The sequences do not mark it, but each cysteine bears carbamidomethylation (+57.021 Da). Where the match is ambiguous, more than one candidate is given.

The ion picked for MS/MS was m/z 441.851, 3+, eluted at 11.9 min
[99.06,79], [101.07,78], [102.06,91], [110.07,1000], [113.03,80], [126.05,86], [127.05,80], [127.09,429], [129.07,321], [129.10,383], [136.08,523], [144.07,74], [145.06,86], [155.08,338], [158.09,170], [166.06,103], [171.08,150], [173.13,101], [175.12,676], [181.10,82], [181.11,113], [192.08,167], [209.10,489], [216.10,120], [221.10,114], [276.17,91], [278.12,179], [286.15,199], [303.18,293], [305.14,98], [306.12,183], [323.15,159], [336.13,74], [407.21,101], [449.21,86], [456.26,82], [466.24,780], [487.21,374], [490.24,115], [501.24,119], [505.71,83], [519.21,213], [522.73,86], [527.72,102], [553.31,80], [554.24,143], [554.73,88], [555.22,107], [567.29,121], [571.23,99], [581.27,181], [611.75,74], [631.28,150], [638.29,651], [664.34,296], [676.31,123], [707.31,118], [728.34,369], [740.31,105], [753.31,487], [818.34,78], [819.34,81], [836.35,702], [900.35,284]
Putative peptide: TNAHM(ox)N(deam)GDYQR
Certainty: confident
Share of listed intensity explained: 59% | Bond coverage: 10 of 10 | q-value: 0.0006
Peak identities: imm. Q 101.07; imm. H 110.07; imm. Y 136.08; y1-NH3 158.09; y1 175.12; internal AH-CO 181.11; internal AH 209.10; b2 216.10; y2-NH3 286.15; y2 303.18; internal NAH 323.15; y3-NH3 449.21; y3 466.24; y8-CH4SO^2 487.21; y8^2 519.21; y9-CH4SO^2 522.73; y9^2 554.73; y9^2 iso1 555.22; b5 571.23; y4 581.27; y10^2 611.75; y5 638.29; y6 753.31; y7-CH4SO 836.35; y7 900.35

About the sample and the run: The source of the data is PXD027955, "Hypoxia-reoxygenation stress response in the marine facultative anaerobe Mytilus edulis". The sample material stems from Mytilus edulis. Recorded for this sample: material: digestive gland mitochondria; extract: phosphoprotein enrichment; treatment: normoxic control. The peptides result from digestion with trypsin. Acquisition was done on Q Exactive.